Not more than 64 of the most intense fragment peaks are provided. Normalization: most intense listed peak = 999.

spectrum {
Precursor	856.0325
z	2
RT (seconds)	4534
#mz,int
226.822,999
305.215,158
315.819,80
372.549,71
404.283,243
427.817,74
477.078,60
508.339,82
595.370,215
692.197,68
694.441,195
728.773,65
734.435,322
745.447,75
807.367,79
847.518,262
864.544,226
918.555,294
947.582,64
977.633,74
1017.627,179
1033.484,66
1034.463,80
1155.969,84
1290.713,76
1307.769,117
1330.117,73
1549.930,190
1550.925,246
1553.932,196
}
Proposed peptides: {"(tmtpro)-VSGSVIAVVSGK(tmtpro)": "high, 99%"}
PTMs: a TMTpro tag on the N-terminus and a TMTpro tag on K12; Formula: C64[13C]14H137N15[15N]4O22; Backbone bonds with an ion: 7 of 11; Organism: Bdellovibrio bacteriovorus; Stretches of unproven order: S2-V5, G11-K12
Fragment assignments:
- tag ion, 305.215
- b1, 404.283
- y2, 508.339
- y3, 595.370
- y4, 694.441
- b5, 734.435
- b6, 847.518
- y6, 864.544
- b7, 918.555
- y7, 977.633
- b8, 1017.627
- y11, 1307.769

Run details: Sample: Bdellovibrio bacteriovorus HD100. Cell pellets boiled in SDS/DTT, SP3 cleanup, trypsin digestion, TMTpro 18-plex labelling with pooled reference, high-pH reversed-phase prefractionation into 9 pools, nano-LC C18 DDA on Orbitrap with HCD. Sample details: strain: HD100 and K-12 MG1655; material: cell pellet; genotype: wild type; medium: Ca/HEPES buffer. The peptides result from digestion with trypsin. The measurements were made on Orbitrap Fusion Lumos.